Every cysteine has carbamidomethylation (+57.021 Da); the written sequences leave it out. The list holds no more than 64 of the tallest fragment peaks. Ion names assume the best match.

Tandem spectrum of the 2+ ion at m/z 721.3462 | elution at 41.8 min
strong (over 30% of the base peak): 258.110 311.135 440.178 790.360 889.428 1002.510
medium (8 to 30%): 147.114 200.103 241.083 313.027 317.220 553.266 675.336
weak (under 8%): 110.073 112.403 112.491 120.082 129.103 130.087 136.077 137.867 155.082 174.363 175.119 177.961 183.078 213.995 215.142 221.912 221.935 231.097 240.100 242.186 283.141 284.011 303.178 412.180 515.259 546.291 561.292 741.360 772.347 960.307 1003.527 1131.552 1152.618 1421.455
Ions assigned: 147.11 = y1 +K, 317.22 = y3 +GL, 546.29 = y5 +ND, 675.34 = y6 +E, 790.36 = y7 +D, 889.43 = y8 +V, 1002.51 = y9 +L, 1131.55 = y10 +E, 183.08 = b2 +[Gln->pyro-Glu]-QA, 311.14 = b3 +Q, 440.18 = b4 +E, 553.27 = b5 +L, 129.10 = y1-H2O, 130.09 = y1-NH3, 242.19 = y2-H2O, 772.35 = y7-H2O, 155.08 = a2, 283.14 = a3, 200.10 = internal-AQ, 240.10 = internal-QE-H2O, 258.11 = internal-QE
Top hit: [Gln->pyro-Glu]-QAQELVDENDGLK (99%)
Chemical formula: C60H96N16O25; Explained intensity: 81%; Source protein: Centrosomal protein of 89 kDa (CEP89, Q96ST8)

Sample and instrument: The material is from Homo sapiens. Digestion was done with trypsin. Acquired with HCD fragmentation.